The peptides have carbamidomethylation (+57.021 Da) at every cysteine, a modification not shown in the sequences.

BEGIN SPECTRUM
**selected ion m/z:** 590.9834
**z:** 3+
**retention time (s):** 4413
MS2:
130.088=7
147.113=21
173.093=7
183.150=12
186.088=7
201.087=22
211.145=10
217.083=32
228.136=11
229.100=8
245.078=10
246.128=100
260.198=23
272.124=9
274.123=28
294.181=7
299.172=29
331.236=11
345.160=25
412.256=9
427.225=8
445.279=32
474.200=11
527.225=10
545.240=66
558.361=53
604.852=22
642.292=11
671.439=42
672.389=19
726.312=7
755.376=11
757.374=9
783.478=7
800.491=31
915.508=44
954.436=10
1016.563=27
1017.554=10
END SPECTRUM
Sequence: CIAEAPLTDELINALK
Certainty: 0.99
Modifications: only the fixed ones
Chemical formula: C77H131N19O26S
Error: +2.8 ppm
Matched intensity: 90%
Bonds covered: 14 of 15
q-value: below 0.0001
Protein match: Invasion associated locus B family protein (BruAb2_0649, Q577X4)
Protein positions: 116-131
Stretches of unproven order: C1-I2
Explained peaks: 130.09: y1-NH3, 147.11: y1, 173.09: int(AE-CO), 183.15: int(PL-CO), 186.09: int(NA), 201.09: int(AE), 211.15: int(PL), 217.08: int(TD), 228.14: int(IN), 245.08: int(DE), 246.13: a2, 260.20: y2, 272.12: int(AEA), 274.12: b2, 299.17: int(INA), 331.24: y3, 345.16: b3, 412.26: int(LINA), 445.28: y4, 474.20: b4, 527.23: b5-H2O, 545.24: b5, 558.36: y5, 604.85: y11-H2O++, 642.29: b6, 671.44: y6, 755.38: b7, 800.49: y7, 915.51: y8, 1016.56: y9

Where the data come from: The sample is from Brucella abortus. The sample: strain: 104-M; material: cells. Enzyme: trypsin. Run on Q Exactive.